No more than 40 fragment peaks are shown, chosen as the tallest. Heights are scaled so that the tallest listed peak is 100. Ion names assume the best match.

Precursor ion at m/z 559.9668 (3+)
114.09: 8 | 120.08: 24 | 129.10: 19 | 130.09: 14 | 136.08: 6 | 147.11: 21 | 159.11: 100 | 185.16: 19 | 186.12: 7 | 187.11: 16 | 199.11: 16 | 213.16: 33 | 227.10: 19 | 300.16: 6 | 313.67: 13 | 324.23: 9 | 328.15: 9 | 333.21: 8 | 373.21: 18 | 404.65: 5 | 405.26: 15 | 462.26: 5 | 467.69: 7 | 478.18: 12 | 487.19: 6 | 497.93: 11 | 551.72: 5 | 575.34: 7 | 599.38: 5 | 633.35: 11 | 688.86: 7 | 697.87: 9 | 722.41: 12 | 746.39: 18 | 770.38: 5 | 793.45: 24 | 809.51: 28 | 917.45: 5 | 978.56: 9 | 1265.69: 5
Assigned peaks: F immonium at 120.08, y1-H2O at 129.10, y1-NH3 at 130.09, y1 at 147.11, a2 at 159.11, b2 at 187.11, int. PE-CO at 199.11, int. PE at 227.10, int. PET at 328.15, y3 at 333.21, y4 at 462.26, y12(3+) at 497.93, y5 at 575.34, y10(2+) at 633.35, y11-H2O(2+) at 688.86, y11(2+) at 697.87, y6 at 722.41, y12(2+) at 746.39, int. PETWK[Carbamidomethyl]A at 770.38, y7 at 793.45, y8 at 978.56, y10 at 1265.69
Possible peptides: {"SVPETWK[Carbamidomethyl]AFLESVK": "90%"}
Modifications: carbamidomethylation on K7 | Monoisotopic mass: 1676.8774 Da | Precursor error: +0.7 ppm | Intensity explained: 64% | Bond coverage: 10 of 13 | Neutral mass: 1676.879 Da | Order not fixed by the main ion series: S1-V2, T5-W6, S12-V13

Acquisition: The specimen is from Bos taurus. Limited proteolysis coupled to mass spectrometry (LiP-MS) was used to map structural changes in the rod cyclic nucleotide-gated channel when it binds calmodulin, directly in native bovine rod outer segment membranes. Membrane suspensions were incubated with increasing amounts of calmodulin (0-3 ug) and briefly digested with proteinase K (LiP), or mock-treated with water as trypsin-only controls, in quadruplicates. Recorded for this sample: material: rod outer segment membranes. The peptides come from proteins digested with trypsin. Fragmentation was carried out by HCD, with Orbitrap Exploris 480 as the instrument.